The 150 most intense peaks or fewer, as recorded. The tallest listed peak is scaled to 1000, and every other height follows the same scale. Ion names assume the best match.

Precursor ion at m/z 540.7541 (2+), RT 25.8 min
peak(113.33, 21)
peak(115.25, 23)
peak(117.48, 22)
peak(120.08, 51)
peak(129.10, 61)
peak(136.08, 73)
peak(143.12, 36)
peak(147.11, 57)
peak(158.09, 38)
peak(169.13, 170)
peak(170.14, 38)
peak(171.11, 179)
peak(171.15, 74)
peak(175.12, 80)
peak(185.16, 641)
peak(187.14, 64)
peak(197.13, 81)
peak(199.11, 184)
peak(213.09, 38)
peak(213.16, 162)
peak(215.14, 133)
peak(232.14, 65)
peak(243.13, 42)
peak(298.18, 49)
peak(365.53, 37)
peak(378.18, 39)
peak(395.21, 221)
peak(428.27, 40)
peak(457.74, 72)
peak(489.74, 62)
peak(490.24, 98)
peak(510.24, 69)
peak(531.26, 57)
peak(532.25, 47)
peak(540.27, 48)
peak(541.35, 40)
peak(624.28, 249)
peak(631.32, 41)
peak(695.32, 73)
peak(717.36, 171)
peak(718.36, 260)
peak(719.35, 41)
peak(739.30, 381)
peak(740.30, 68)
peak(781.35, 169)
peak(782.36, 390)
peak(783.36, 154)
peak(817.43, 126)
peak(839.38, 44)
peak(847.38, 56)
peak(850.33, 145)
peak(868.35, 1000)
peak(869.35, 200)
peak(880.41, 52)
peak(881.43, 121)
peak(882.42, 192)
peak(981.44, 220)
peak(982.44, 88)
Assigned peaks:
175.12  y1 +R
232.14  y2 +G
395.21  y3 +Y
510.24  y4 +D
624.28  y5 +N
739.30  y6 +D
868.35  y7 +E
213.16  b2 +VL
158.09  y1-NH3
378.18  y3-NH3
850.33  y7-H2O
185.16  a2
215.14  int LE-CO
243.13  int LE
136.08  immonium Y
740.30  y6 isotope
869.35  y7 isotope
Top hit: VLEDNDYGR, confident
Mods: none
Formula: C45H69N13O18
Mass error: +4.9 ppm
Share of listed intensity explained: 48%
Backbone bonds with an ion: 7 of 8
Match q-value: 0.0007
Order not shown by the fragments: V1-L2

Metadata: The proteins had been digested by trypsin. The mass spectrometer used for acquisition was Orbitrap Fusion Lumos.